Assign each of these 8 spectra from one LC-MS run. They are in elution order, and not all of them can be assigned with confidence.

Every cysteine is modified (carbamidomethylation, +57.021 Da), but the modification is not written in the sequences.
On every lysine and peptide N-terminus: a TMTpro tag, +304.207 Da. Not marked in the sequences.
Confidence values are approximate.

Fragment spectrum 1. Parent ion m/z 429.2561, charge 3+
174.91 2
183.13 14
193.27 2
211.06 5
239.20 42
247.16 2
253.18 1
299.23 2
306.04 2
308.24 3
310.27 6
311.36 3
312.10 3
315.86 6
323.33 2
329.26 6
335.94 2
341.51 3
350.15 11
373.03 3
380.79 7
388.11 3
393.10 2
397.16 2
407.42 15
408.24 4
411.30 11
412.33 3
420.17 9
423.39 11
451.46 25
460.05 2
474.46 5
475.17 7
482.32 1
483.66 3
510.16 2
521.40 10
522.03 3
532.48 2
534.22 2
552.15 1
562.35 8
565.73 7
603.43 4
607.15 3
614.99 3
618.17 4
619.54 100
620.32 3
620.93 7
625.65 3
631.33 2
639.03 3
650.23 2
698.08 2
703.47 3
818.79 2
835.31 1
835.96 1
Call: no reliable match

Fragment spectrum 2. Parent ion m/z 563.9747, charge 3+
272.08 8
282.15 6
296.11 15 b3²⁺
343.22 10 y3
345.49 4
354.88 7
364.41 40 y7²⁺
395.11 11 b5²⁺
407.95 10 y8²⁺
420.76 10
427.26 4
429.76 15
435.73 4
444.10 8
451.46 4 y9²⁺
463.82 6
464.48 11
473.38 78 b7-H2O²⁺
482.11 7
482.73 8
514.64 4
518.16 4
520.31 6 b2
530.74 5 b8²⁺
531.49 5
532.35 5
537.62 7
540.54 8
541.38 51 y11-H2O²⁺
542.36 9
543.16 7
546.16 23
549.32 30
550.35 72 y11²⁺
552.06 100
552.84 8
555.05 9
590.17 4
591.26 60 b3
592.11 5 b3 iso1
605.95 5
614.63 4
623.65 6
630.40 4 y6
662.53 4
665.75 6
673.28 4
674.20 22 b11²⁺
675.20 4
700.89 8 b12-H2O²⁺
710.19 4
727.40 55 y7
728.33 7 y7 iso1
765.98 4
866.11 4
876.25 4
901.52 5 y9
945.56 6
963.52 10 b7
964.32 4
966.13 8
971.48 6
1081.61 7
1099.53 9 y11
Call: NTAPTSSPSVTAPR (near certain)

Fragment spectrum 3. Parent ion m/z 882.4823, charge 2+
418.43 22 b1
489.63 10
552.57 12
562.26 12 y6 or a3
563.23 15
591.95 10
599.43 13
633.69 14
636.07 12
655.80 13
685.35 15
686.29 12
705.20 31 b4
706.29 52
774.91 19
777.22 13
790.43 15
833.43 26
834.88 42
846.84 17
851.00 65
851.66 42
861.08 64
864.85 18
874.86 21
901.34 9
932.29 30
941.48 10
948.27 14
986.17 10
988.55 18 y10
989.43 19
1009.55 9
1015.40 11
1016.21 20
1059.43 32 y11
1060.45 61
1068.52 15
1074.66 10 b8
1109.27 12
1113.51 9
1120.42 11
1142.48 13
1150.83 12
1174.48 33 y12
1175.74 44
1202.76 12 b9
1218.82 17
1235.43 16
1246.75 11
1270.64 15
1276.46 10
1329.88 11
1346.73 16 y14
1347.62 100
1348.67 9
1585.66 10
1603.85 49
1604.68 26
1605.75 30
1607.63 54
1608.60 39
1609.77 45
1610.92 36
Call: LATDAAQVQGATGTR (very likely)

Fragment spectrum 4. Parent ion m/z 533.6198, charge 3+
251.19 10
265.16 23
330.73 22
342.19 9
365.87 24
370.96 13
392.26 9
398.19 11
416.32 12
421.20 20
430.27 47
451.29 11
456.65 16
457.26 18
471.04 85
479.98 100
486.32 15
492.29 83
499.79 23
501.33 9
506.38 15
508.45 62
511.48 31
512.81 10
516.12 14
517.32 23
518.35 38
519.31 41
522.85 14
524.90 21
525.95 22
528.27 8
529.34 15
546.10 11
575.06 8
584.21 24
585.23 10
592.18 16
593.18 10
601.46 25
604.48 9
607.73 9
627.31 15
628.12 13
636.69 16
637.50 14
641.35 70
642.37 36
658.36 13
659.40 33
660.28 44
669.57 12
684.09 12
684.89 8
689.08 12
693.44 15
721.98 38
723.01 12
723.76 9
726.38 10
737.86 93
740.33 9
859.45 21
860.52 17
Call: no reliable match

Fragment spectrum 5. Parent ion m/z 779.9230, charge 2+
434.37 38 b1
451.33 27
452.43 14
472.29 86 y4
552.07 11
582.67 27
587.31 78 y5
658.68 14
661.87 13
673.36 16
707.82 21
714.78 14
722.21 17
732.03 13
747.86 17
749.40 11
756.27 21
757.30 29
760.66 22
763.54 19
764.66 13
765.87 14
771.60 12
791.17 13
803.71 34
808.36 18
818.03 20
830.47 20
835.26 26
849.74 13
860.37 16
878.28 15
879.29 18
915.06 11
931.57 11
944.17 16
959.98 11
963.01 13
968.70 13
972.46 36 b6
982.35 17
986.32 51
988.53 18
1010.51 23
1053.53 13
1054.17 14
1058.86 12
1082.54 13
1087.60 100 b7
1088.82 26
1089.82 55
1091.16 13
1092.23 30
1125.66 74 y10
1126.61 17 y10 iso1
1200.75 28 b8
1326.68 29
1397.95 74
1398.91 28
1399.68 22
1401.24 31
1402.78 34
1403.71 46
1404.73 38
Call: EPVLNDDLPSR (long shot)

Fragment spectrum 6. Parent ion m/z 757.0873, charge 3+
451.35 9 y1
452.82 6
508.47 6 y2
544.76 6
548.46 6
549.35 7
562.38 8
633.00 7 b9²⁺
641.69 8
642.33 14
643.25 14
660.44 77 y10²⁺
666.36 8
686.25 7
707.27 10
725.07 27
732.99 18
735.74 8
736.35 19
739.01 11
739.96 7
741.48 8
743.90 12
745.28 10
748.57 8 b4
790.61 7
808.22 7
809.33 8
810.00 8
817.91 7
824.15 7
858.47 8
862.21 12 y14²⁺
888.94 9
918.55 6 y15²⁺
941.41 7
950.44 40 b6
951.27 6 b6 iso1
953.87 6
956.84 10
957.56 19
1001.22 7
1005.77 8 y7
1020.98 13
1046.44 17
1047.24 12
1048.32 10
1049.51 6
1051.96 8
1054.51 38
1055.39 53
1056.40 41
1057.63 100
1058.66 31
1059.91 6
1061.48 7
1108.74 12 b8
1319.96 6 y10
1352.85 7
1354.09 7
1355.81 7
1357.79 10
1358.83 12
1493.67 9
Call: EISNSDGTRPVGMLGK (likely)

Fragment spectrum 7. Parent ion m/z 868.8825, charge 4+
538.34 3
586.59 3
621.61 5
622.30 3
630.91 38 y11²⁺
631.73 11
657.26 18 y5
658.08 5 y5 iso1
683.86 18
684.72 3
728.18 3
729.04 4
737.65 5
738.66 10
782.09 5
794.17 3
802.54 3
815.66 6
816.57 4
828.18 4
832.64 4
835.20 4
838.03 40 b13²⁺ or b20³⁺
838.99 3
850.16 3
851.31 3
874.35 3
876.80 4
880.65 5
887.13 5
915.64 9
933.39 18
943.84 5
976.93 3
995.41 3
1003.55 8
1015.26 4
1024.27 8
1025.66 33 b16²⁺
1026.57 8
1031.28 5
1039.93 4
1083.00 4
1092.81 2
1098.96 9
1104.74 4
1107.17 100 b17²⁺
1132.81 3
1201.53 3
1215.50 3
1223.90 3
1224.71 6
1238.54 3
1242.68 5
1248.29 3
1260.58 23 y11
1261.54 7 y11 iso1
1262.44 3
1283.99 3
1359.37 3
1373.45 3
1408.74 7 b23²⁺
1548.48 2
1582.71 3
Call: DGPMCMHDNQGGAPNYYPNSFSAPEQQR (very likely)

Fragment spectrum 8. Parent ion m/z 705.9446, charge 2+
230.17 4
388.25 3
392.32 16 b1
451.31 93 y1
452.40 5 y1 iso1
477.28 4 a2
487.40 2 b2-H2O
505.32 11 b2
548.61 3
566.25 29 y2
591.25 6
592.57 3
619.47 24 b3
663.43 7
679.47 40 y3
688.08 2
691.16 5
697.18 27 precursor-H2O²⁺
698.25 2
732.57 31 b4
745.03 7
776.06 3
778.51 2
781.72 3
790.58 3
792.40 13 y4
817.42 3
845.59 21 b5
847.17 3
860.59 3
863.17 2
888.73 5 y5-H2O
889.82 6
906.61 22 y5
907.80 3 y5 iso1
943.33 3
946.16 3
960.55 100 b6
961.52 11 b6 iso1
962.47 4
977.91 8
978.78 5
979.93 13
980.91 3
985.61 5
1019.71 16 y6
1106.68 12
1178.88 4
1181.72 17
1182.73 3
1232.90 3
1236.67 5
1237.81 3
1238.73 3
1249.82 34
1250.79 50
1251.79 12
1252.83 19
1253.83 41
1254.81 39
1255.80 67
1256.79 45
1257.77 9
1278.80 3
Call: SLNILDK (near certain)

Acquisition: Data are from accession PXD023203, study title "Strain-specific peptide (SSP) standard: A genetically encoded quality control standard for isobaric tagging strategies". Species sampled: Mus musculus. Recorded for this sample: material: liver; mixed channels: liver from 8 mouse strains (129S1/SvImJ, A/J, C57BL/6J, CAST/EiJ, NOD/ShiLtJ, NZO/HlLtJ, PWK/PhJ, WSB/EiJ). Proteins were digested with trypsin. The fragmentation method was CID, and the measurements were made on Orbitrap Eclipse. Fragments were measured at unit resolution, so match them within 0.5 m/z.